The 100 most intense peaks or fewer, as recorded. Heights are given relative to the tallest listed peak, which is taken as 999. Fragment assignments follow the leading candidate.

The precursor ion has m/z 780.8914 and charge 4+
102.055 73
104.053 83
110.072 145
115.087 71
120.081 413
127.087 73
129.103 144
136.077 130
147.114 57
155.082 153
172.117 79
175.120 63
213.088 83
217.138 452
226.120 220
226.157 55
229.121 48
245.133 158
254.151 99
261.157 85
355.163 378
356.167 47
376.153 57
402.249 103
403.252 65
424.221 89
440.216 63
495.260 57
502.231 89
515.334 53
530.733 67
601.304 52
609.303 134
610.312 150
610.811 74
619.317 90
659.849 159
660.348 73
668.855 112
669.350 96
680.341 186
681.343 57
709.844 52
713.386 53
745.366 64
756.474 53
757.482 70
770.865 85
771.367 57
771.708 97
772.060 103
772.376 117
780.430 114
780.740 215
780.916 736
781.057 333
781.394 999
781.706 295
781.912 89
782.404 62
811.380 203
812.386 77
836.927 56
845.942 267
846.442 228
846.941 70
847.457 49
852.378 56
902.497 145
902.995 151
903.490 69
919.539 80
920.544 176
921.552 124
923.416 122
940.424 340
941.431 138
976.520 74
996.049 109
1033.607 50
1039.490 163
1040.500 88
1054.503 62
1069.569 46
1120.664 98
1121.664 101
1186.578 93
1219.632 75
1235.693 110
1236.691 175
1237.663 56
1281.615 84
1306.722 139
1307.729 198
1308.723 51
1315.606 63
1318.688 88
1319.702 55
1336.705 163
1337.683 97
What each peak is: 147.114 is y1 +K | 261.157 is y3 +GG | 424.221 is y4 +Y | 495.260 is y5 +A | 609.303 is y6 +N | 680.341 is y7 +A | 811.380 is y8 +M | 940.424 is y9 +E | 1039.490 is y10 +V | 1315.606 is y12 +EF | 770.865 is y14++ +PQ | 245.133 is b2 +ML | 129.103 is y1-H2O | 217.138 is a2 | 355.163 is int(PQE) | 376.153 is int(PDY) | 502.231 is int(PQEF) | 601.304 is int(PQEFV) | 102.055 is imm. E | 104.053 is imm. M | 110.072 is imm. H | 120.081 is imm. F | 136.077 is imm. Y | 356.167 is int(PQE) iso1 | 681.343 is y7 iso1 | 771.367 is y14++ iso1 | 812.386 is y8 iso1 | 941.431 is y9 iso1 | 1040.500 is y10 iso1
Best match: MLPDYPLVLHGASSVPQEFVEMANAYGGK (high, 90%)
Modifications: none; Formula: C141H214N34O42S2; Monoisotopic mass: 3119.5096 Da; Precursor error: +8.6 ppm; Explained intensity: 31%; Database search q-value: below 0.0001; Measured neutral mass: 3119.536 Da
Probable second peptide in the scan: GPVADSLYQLIGGLR/2 at m/z 779.94, with 155.082 is b2 | 175.120 is y1 | 254.151 is b3 | 402.249 is y4 | 440.216 is b5 | 515.334 is y5 | 756.474 is y7 | 919.539 is y8

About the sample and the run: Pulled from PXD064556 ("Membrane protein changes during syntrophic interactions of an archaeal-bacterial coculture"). Species in the dataset: Nitratidesulfovibrio vulgaris str. Hildenborough and Methanococcus maripaludis S2. Sample details: material: whole cells; medium: CCMA medium, anaerobic, 37 °C; time: stationary phase. For digestion, trypsin was used. Tandem mass spectra were obtained on Orbitrap Exploris 480 by means of HCD fragmentation.